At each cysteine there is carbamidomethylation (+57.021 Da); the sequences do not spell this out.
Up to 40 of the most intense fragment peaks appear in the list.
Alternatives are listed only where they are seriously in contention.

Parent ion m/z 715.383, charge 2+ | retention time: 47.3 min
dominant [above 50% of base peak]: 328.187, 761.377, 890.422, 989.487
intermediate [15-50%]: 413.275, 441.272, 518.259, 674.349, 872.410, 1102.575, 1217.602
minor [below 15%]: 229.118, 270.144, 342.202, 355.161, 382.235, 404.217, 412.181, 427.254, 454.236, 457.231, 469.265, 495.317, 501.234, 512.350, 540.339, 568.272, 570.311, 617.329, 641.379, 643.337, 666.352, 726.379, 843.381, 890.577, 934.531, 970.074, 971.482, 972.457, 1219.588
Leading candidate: VLDLVESGVNEGAK (99%)
Formula: C61H104N16O23; Monoisotopic mass: 1428.7460 Da; Bonds covered: 9 of 13; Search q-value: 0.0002; Precursor neutral mass: 1428.751 Da
Peak labels:
229.118	int LD
328.187	b3
342.202	int LDL
404.217	y4
413.275	a4
441.272	b4
457.231	int DLVE
501.234	y5-17
518.259	y5
540.339	b5
617.329	y6
674.349	y7
761.377	y8
872.410	y9-18
890.422	y9
971.482	y10-18
972.457	y10-17
989.487	y10
1102.575	y11
1217.602	y12

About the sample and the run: The biological source of the sample is Adineta vaga. Experimental condition: material: whole animal soluble protein extract. Protease used: trypsin. Acquired on timsTOF Pro.